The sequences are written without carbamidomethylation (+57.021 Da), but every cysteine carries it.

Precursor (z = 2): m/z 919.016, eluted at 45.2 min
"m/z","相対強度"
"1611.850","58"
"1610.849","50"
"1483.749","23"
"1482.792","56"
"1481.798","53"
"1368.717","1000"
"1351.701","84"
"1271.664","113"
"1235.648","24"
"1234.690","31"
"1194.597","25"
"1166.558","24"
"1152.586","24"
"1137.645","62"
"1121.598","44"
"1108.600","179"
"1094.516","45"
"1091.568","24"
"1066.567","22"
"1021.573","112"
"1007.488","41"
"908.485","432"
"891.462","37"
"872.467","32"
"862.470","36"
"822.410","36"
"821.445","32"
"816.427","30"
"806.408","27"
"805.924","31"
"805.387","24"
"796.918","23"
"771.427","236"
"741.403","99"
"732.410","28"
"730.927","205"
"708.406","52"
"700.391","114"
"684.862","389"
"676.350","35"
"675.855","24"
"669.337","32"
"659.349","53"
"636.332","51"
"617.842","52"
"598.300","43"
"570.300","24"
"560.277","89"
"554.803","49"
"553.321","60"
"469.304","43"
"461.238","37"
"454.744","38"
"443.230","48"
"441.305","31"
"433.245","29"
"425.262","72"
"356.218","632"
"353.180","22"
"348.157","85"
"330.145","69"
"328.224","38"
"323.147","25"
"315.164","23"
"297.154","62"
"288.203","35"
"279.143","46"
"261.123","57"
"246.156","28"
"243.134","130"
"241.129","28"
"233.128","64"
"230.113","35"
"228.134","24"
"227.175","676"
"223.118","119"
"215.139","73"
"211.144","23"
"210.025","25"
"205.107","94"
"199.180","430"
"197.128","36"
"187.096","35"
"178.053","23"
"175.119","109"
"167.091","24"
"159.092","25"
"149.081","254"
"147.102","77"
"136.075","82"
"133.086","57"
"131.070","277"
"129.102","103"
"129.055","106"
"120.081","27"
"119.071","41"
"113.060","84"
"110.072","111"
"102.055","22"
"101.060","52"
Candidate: ILELPYSIHAFQHLR
Confidence: very likely
Modified residues: none
Chemical formula: C87H133N23O21
Bond coverage: 14 of 14
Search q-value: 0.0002
Measured neutral mass: 1836.017 Da
Order not fixed by the main ion series: none
What each peak is: {"102.055": "imm E", "110.072": "imm H", "120.081": "imm F", "136.075": "imm Y", "175.119": "y1", "199.180": "a2", "211.144": "internal LP", "215.139": "internal LE-CO", "227.175": "b2", "233.128": "internal PY-CO", "243.134": "internal LE", "261.123": "internal PY", "288.203": "y2", "328.224": "a3", "330.145": "internal PYS-H2O", "348.157": "internal PYS", "356.218": "b3", "425.262": "y3", "441.305": "a4", "454.744": "y7++", "461.238": "internal LPYS", "469.304": "b4", "553.321": "y4", "554.803": "y9++", "598.300": "internal PYSIH", "636.332": "y10++", "669.337": "internal PYSIHA", "675.855": "y11-H2O++", "676.350": "y11-NH3++", "684.862": "y11++", "700.391": "y5", "741.403": "y12++", "771.427": "y6", "796.918": "y13-H2O++", "805.924": "y13++", "862.470": "y14++", "891.462": "y7-NH3", "908.485": "y7", "1021.573": "y8", "1091.568": "y9-NH3", "1108.600": "y9", "1271.664": "y10", "1351.701": "y11-NH3", "1368.717": "y11", "1481.798": "y12", "1482.792": "y12 isotope", "1610.849": "y13", "1611.850": "y13 isotope"}

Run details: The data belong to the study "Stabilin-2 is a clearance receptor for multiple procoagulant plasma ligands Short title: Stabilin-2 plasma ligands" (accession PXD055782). Taxonomy: Homo sapiens. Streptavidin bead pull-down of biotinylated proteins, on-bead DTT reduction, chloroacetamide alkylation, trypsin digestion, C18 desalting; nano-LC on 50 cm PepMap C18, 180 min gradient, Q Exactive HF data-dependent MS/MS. Experimental condition: material: cultured cells incubated with human plasma; treatment: human plasma and biotin (TurboID proximity labeling); extract: streptavidin pull-down of biotinylated proteins. The digestion used trypsin. Precursor fragmentation: HCD.